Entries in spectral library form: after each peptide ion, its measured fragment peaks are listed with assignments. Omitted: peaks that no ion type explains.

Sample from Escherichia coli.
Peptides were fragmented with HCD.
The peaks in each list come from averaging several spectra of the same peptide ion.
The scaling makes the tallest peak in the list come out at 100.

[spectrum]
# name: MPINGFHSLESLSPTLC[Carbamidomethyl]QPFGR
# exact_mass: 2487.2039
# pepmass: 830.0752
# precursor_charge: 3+
       mz rel_int %       Ion
=============================
   104.05        19 immonium M
   120.08        28 immonium F
   171.11        14 int. PT-CO
   175.12        21        y1
   181.10        10 int. PT-H2O
   199.11        10   int. PT
   286.14        10  int. SPT
   342.18        10        b3
   442.71        10      b8²⁺
   476.26        37        y4
   538.27        27      y9²⁺
   563.77        15     b10²⁺
   598.28        27 b11-H2O²⁺
   604.32        12        y5
   607.29        17     b11²⁺
   764.35        38        y6
   877.43        26        y7
   978.48        23        y8
  1075.53       100        y9
  1121.56        16 y20-H2O²⁺
  1126.53        10       b10
  1162.57        42       y10
  1195.56        10   b11-H2O
  1213.57         9       b11
  1395.67         9   b13-H2O
  1413.68         9       b13
ID confidence: 0.99

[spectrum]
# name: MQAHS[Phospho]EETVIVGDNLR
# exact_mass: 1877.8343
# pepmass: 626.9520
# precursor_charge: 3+
       mz rel_int %       Ion
=============================
   158.09         4    y1-NH3
   173.13        10 int. TV-CO
   175.12        25        y1
   183.11         2 int. TV-H2O
   201.12        10   int. TV
   209.10         4   int. AH
   260.11         4        b2
   288.20         5        y2
   402.25        27        y3
   468.20         5        b4
   488.67        17  b8-H2O²⁺
   497.67         8      b8²⁺
   517.27        10        y4
   537.22         3  b5-H3PO4
   574.29       100        y5
   666.27         5  b6-H3PO4
   673.36        91        y6
   786.45        47        y7
   795.31         3  b7-H3PO4
   885.52         5        y8
   893.28         9        b7
   896.36         5  b8-H3PO4
   976.32        36    b8-H2O
   994.33         8        b8
   995.43         7  b9-H3PO4
  1075.39        16    b9-H2O
  1093.40        10        b9
ID confidence: 0.99

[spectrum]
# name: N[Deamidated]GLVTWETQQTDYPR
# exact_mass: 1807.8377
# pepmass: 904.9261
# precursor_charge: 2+
       mz rel_int %       Ion
=============================
   136.08        23 immonium Y
   159.09        19 immonium W
   171.11        11   int. GL
   173.13         9 int. VT-CO
   175.12        31        y1
   185.17        13 int. LV-CO
   201.12        20   int. VT
   213.16        10   int. LV
   258.15        51        a3
   260.14        13 int. TW-CO
   272.17        52        y2
   286.14        98        b3
   288.13        17   int. TW
   357.21        27        a4
   385.21        19        b4
   435.24        68        y3
   458.26        15        a5
   468.25        22    b5-H2O
   486.26        16        b5
   550.26        12        y4
   651.31        22        y5
   654.32        15    b6-H2O
   779.37        23        y6
   907.43        23        y7
  1008.48        71        y8
  1119.51        13    y9-H2O
  1137.52        75        y9
  1323.60        70       y10
  1424.65       100       y11
  1523.71        11       y12
ID confidence: 0.99